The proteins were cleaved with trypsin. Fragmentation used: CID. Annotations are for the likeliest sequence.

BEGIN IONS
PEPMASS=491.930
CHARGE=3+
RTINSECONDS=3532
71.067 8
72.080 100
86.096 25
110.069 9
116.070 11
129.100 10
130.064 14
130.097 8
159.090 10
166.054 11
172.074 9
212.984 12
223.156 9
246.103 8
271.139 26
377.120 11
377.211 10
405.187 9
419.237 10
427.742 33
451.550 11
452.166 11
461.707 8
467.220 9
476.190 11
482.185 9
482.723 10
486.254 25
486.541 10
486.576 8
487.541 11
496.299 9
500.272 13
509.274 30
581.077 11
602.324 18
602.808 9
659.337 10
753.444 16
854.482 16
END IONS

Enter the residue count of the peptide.
13 residues long.

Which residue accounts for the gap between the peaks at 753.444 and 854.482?
Difference 101.038, in line with threonine (T) (residue mass 101.048).

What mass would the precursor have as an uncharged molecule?
Subtract 1.00728 from the m/z and multiply the result by 3: 1472.768 Da.

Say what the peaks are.
496.299 y4
753.444 y7 +GSI
854.482 y8 +T
427.742 y8²⁺
509.274 y9²⁺ +Y
602.324 y10²⁺ +W
659.337 y11²⁺ +N
271.139 b3 +VGN
419.237 y8-NH3²⁺
500.272 y9-H2O²⁺
129.100 a2
486.254 precursor-NH3³⁺
72.080 immonium V
86.096 immonium L/I
110.069 immonium H
159.090 immonium W

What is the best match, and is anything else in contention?
VGNWYTGSIHIAR, very likely, 90%

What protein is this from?
Hydroxymethylglutaryl-CoA synthase (mvaB, I3R799), residues 326 to 338.

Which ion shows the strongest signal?
It is immonium V at m/z 72.080: the immonium ion of valine.

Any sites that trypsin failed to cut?
Zero missed sites.

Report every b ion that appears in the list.
b3.